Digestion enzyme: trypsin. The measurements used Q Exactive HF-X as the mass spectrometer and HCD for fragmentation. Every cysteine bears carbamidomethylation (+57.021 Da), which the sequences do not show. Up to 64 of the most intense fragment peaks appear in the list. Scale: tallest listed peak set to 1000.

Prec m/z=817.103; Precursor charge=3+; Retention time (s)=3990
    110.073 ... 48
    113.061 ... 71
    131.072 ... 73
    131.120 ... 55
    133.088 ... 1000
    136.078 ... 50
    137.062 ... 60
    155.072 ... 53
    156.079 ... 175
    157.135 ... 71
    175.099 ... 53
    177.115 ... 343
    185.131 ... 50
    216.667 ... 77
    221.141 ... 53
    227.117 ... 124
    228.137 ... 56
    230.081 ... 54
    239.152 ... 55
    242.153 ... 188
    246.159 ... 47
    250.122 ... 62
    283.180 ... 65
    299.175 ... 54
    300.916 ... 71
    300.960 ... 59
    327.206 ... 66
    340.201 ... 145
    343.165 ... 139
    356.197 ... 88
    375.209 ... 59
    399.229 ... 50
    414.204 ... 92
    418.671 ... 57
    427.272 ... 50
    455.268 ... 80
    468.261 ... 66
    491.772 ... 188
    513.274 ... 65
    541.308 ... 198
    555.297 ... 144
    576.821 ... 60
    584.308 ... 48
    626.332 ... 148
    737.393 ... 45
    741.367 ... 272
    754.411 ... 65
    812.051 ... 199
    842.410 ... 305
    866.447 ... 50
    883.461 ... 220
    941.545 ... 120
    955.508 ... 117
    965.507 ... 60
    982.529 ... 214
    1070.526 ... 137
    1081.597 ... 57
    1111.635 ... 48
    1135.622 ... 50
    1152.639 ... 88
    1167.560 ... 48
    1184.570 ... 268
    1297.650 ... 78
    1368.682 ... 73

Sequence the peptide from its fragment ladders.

The precursor ion (m/z 817.103, charge 3+) has a neutral mass of 2448.287 Da.

y ions read from the C-terminal end; the starting point is water plus a proton (19.018):
y1 156.079: +137.061 = H
y2 227.117: +71.038 = A
y3 340.201: +113.084 = L/I
y4 468.261: +128.060 = Q
y5 555.297: +87.036 = S
y6 626.332: +71.035 = A
y7 741.367: +115.035 = D
y8 842.410: +101.043 = T
y9 955.508: +113.098 = L/I
y10 1070.526: +115.018 = D
y11 1184.570: +114.044 = N
y12 1297.650: +113.080 = L/I
y13 1368.682: +71.032 = A
Going from the last y ion to the whole peptide (MH+): 1080.61 = an unread stretch

b series read N-terminus first; origin at a proton (1.007):
b2 242.153: +241.146 = possibly L/I + Q
b3 356.197: +114.044 = N
b4 455.268: +99.071 = V
b5 584.308: +129.040 = E
b7 754.411: +170.103 = possibly A + V, or G + L/I
b8 883.461: +129.050 = E
b9 982.529: +99.068 = V
b10 1081.597: +99.068 = V
b11 1152.639: +71.042 = A

That gives <gap 241.146>NVE<gap 170.103>EVVALNDLTDASQLAH; these steps do not settle the rest. I and L are not distinguished.

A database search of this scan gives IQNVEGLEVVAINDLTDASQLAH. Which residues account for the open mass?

241.146 Da is IQ, whose residues add up to 241.143.
170.103 Da is GL, whose residues add up to 170.106.
Calculated mass 2448.250 Da; observed 2448.287 Da.

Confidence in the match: almost certain
Annotated peaks:
- 842.41: y8
- 741.37: y7
- 1184.57: y11
- 883.46: b8
- 982.53: b9
- 242.15: b2
- 156.08: y1
- 626.33: y6
- 340.20: y3
- 555.30: y5
- 343.17: int NVE
- 1070.53: y10
- 227.12: y2
- 955.51: y9
- 414.20: int AIND
- 1152.64: b11
- 356.20: b3
- 455.27: b4
- 1297.65: y12
- 1368.68: y13
- 468.26: y4
- 754.41: b7
- 965.51: b9-NH3
- 1081.60: b10
- 299.18: int AIN
- 427.27: a4
- 866.45: b8-NH3
- 1135.62: b11-NH3
- 399.23: int VEGL
- 1167.56: y11-NH3
- 584.31: b5
- 110.07: immonium H
- 737.39: b7-NH3